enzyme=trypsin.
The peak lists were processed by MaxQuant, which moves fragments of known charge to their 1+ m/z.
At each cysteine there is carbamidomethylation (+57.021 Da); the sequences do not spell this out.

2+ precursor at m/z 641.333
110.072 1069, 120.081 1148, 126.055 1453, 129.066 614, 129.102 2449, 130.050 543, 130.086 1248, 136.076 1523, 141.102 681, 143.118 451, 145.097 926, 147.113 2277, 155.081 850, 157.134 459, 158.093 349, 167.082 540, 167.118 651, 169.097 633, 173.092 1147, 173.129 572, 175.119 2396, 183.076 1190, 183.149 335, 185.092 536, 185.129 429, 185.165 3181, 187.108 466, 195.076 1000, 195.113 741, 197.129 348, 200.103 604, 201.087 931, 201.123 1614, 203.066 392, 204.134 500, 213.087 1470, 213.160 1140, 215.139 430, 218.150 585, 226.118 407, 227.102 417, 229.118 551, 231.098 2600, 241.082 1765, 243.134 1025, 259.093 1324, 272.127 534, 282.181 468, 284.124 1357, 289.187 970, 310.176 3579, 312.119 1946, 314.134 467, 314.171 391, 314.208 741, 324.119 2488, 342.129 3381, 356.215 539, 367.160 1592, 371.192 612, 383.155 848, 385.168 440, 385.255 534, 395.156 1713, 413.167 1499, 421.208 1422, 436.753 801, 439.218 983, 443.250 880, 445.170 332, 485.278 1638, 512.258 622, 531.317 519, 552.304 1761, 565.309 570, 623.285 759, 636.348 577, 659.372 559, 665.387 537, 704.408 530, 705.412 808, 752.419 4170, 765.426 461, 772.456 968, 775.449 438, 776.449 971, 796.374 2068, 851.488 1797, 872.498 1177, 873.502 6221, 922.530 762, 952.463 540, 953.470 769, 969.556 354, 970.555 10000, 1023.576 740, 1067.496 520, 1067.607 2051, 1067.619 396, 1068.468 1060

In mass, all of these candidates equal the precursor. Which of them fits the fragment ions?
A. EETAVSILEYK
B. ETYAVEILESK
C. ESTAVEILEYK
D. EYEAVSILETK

Answer: A
The b and y ion matches total 10 for A, 2 for B, 5 for C and 1 for D.

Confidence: 99%
Assigned peaks:
mz,ion
129.102,y1-H2O
130.086,y1-NH3
136.076,immonium Y
147.113,y1
231.098,a2
241.082,b2-H2O
259.093,b2
310.176,y2
314.208,SIL internal
342.129,b3-H2O
413.167,b4-H2O
421.208,y3-H2O
439.218,y3
443.250,SILE internal
552.304,y4
665.387,y5
752.419,y6
851.488,y7
922.530,y8
1023.576,y9